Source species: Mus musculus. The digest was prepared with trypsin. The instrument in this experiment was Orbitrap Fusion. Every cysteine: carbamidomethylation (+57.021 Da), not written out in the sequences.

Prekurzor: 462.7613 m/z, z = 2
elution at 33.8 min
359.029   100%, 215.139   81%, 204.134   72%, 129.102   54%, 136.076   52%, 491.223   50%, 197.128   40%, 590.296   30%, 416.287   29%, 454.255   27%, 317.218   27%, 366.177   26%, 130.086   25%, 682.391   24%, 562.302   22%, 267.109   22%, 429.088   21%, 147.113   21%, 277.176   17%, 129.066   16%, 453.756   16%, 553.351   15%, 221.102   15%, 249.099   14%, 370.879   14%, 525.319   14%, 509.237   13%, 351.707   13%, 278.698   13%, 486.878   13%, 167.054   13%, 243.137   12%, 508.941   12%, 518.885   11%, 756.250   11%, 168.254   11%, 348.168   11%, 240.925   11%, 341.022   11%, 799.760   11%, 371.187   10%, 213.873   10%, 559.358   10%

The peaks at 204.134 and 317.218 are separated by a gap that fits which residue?
A gap of 113.084 fits leucine or isoleucine (L/I), residue mass 113.084.

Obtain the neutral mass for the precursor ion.
The expression (m/z − 1.00728) × 2 evaluates to 923.508 Da.

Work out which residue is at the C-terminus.
Lysine, K.

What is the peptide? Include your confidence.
{"EIEHVIGK": 0.99}

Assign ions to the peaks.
{"129.102": "y1-H2O", "130.086": "y1-NH3", "147.113": "y1", "204.134": "y2", "215.139": "a2", "243.137": "b2", "249.099": "EH-H2O internal", "267.109": "EH internal", "277.176": "y5^2", "317.218": "y3", "348.168": "EHV-H2O internal", "366.177": "EHV internal", "416.287": "y4", "453.756": "parent-H2O^2", "454.255": "parent-NH3^2", "491.223": "b4-H2O", "509.237": "b4", "553.351": "y5", "590.296": "b5-H2O", "682.391": "y6"}